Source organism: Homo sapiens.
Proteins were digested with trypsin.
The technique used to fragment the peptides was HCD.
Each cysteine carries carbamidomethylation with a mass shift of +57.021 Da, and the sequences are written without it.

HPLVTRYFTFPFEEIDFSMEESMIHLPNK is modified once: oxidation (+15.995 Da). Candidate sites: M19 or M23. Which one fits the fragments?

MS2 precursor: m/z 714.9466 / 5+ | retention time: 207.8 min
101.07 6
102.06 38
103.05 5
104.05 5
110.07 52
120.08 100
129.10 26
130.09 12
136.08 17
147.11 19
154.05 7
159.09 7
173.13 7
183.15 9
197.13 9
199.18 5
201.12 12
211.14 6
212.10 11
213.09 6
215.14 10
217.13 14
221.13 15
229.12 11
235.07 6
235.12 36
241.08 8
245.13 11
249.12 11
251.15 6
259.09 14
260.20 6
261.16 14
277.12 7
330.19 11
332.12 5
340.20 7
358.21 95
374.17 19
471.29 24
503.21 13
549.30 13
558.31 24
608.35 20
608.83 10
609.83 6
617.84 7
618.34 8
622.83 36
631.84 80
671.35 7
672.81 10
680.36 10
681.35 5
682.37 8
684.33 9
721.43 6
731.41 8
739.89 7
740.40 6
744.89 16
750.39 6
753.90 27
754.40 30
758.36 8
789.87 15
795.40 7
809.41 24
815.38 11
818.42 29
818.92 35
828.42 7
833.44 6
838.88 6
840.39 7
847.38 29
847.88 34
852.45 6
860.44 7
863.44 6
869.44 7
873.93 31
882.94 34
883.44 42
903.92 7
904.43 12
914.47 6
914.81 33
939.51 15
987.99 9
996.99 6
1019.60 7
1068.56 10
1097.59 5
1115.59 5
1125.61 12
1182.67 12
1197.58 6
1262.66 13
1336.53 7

The modified site is M19, giving HPLVTRYFTFPFEEIDFSM[+15.9949]EESMIHLPNK. y8 at 939.51, y9 at 1068.56 and y10 at 1197.58: consistent with M19, not with M23.

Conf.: 99%
What each peak is: imm F at 120.08; y3 at 358.21; b10^2+ at 631.84; imm H at 110.07; b14^2+ iso1 at 883.44; imm E at 102.06; b2 at 235.12; b10-H2O^2+ at 622.83; b13^2+ iso1 at 818.92; b14^2+ at 882.94; y14^2+ iso1 at 847.88; b14-H2O^2+ at 873.93; b12^2+ iso1 at 754.40; b13^2+ at 818.42; y14^2+ at 847.38; b12^2+ at 753.90; y1-H2O at 129.10; b9^2+ at 558.31; y4 at 471.29; b13-H2O^2+ at 809.41; y5 at 608.35; y1 at 147.11; internal PFE at 374.17; imm Y at 136.08; b12-H2O^2+ at 744.89; y8 at 939.51; y13^2+ at 789.87; internal FT-CO at 221.13; internal FP-CO at 217.13; internal EE at 259.09; y2 at 261.16; b9-H2O^2+ at 549.30; internal PFEE at 503.21; b10 at 1262.66; internal VT at 201.12; y1-NH3 at 130.09; y15^2+ iso1 at 904.43; b3-H2O at 330.19; internal FP at 245.13; internal PN at 212.10; internal FT at 249.12; internal ID at 229.12; y14-CH4SO^2+ at 815.38; b11^2+ at 680.36; y9 at 1068.56; y11^2+ at 672.81; internal PL-CO at 183.15; b16-H2O^2+ at 987.99; internal EE-H2O at 241.08; y15^2+ at 903.92; internal VT-CO at 173.13; internal FE at 277.12; b11-H2O^2+ at 671.35; y3-H2O at 340.20; internal IH at 251.15; y10 at 1197.58; internal PL at 211.14; internal SM[+15.9949] at 235.07; y6 at 721.43; b16^2+ at 996.99; b9-H2O at 1097.59; imm M at 104.05; b9 at 1115.59